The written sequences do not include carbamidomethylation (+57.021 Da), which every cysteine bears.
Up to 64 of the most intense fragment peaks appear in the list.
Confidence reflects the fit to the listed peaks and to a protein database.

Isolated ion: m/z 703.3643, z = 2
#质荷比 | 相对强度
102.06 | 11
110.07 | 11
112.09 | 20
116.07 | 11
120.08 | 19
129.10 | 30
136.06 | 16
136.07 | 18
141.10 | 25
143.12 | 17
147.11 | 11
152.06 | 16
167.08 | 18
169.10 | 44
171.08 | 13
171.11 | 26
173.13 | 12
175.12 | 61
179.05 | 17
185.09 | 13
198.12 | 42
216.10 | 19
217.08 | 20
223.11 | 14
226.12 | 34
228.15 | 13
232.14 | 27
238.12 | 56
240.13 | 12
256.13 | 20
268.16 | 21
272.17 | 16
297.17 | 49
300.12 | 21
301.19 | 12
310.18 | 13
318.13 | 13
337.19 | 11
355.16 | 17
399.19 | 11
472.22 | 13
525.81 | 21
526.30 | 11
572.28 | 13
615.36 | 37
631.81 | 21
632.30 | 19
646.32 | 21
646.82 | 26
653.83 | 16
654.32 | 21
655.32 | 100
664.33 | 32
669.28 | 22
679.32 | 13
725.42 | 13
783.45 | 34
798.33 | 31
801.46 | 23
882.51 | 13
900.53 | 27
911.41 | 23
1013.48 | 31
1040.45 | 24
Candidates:
1. VASPAVVS(+79.97)PGTGKR	about even
2. VAS(+79.97)PAVVSPGTGKR	about even
These differ only in where the modification sits.
Source protein: Uncharacterized protein (NCU07192, Q1K5V2); Species: Neurospora crassa; Neutral mass: 1404.714 Da
Fragment matches under the best match: [(112.09, "immonium R-NH3"), (143.12, "a2"), (171.11, "b2"), (175.12, "y1"), (240.13, "b3-H2O"), (337.19, "b4-H2O"), (525.81, "y11-H3PO4^2+"), (615.36, "y6"), (653.83, "y13^2+"), (783.45, "y8-H3PO4"), (882.51, "y9-H3PO4")]

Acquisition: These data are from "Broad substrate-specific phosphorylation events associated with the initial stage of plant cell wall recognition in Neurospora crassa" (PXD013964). The sample was prepared from Neurospora crassa. Digestion enzyme: trypsin. Instrument = Q Exactive.